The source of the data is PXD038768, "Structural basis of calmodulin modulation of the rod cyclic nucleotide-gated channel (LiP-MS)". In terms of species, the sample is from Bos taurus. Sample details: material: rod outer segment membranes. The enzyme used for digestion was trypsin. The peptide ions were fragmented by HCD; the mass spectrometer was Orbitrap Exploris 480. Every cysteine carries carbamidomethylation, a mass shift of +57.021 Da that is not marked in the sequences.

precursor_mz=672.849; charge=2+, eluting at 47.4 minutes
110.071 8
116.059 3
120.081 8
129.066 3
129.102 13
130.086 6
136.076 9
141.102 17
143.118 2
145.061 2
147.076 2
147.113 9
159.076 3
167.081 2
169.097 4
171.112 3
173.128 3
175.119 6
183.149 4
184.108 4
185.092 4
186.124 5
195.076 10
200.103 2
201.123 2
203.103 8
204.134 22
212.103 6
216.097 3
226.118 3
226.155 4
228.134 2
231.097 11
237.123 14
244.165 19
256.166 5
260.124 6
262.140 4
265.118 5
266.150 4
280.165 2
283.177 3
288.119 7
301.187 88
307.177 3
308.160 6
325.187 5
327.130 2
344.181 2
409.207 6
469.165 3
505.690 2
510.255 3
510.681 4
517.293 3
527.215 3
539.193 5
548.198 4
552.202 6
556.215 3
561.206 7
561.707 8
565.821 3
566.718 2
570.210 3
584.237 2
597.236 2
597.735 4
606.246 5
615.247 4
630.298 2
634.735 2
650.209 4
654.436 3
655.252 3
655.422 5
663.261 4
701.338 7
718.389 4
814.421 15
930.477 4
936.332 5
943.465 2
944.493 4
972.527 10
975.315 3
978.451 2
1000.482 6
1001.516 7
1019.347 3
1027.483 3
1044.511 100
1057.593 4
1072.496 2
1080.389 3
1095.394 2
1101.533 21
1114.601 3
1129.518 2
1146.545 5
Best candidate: not identified
Observed mass: 1343.683 Da